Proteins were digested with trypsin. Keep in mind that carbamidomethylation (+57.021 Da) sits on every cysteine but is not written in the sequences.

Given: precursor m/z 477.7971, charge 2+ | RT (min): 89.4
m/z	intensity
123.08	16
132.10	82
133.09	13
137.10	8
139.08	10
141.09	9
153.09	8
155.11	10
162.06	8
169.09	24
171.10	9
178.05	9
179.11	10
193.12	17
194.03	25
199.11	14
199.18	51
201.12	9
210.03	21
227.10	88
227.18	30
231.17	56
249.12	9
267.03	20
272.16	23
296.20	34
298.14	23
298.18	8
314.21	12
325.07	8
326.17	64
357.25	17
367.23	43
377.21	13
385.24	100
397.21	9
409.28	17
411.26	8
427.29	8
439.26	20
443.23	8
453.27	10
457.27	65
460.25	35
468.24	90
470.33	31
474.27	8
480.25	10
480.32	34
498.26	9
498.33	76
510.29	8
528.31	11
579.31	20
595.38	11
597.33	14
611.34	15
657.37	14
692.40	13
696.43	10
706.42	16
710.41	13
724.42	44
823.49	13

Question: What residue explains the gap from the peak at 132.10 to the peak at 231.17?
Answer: The spacing of 99.07 matches valine (V), whose residue mass is 99.07.

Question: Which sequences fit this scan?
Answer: ILSLAPEVL (prob. 0.99)

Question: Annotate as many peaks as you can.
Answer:
ion	m/z
y1	132.10
a2	199.18
b2	227.18
y2	231.17
int(SLA)	272.16
b3-H2O	296.20
int(APE)	298.14
b3	314.21
int(PEV)	326.17
int(LSLA)	385.24
int(APEV)	397.21
b4-H2O	409.28
b4	427.29
y4-H2O	439.26
y4	457.27
a5	470.33
b5-H2O	480.32
b5	498.33
y5-H2O	510.29
y5	528.31
b6	595.38
a7	696.43
b7-H2O	706.42
y7-H2O	710.41
b7	724.42
b8	823.49